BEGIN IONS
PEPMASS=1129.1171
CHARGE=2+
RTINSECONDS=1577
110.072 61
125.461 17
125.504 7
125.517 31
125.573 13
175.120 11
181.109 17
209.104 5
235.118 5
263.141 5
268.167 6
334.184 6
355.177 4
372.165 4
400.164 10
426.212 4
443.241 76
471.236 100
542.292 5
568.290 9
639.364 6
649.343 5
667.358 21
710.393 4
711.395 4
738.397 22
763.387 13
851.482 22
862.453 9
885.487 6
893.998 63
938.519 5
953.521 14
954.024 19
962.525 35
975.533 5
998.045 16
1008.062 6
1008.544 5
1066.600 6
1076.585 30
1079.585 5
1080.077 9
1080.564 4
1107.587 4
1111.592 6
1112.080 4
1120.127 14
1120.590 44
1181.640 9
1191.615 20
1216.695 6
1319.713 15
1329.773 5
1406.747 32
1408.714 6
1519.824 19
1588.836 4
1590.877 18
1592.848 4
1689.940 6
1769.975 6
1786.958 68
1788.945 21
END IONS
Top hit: VYAHPVALSKDTLVNNNVFR - 0.99
Modifications: none
Monoisotopic mass: 2256.2015 Da
Error: +8.0 ppm
Explained intensity: 74%
Cleavages seen: 16 of 19
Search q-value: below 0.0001
Assigned peaks:
| m/z | ion |
|---|---|
| 175.120 | y1 |
| 649.343 | y5 |
| 763.387 | y6 |
| 862.453 | y7 |
| 975.533 | y8 |
| 1076.585 | y9 |
| 1191.615 | y10 |
| 1319.713 | y11 |
| 1406.747 | y12 |
| 1519.824 | y13 |
| 1590.877 | y14 |
| 1689.940 | y15 |
| 893.998 | y16(2+) |
| 962.525 | y17(2+) |
| 998.045 | y18(2+) |
| 1079.585 | y19(2+) |
| 263.141 | b2 |
| 471.236 | b4 |
| 568.290 | b5 |
| 667.358 | b6 |
| 738.397 | b7 |
| 851.482 | b8 |
| 938.519 | b9 |
| 1066.600 | b10 |
| 1181.640 | b11 |
| 1769.975 | y16-NH3 |
| 885.487 | y16-NH3(2+) |
| 953.521 | y17-H2O(2+) |
| 954.024 | y17-NH3(2+) |
| 443.241 | a4 |
| 639.364 | a6 |
| 1120.590 | p-NH3(2+) |
| 181.109 | internal-AH-CO |
| 209.104 | internal-AH |
| 235.118 | internal-HP |
| 268.167 | internal-PVA |
| 110.072 | H immonium |

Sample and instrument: The study covers Nitratidesulfovibrio vulgaris str. Hildenborough and Methanococcus maripaludis S2. Recorded for this sample: treatment: monoculture; material: whole cells; medium: CCMA medium, anaerobic, 37 °C; time: stationary phase. The digestion used trypsin. Spectra were acquired by HCD fragmentation; the instrument was Orbitrap Exploris 480.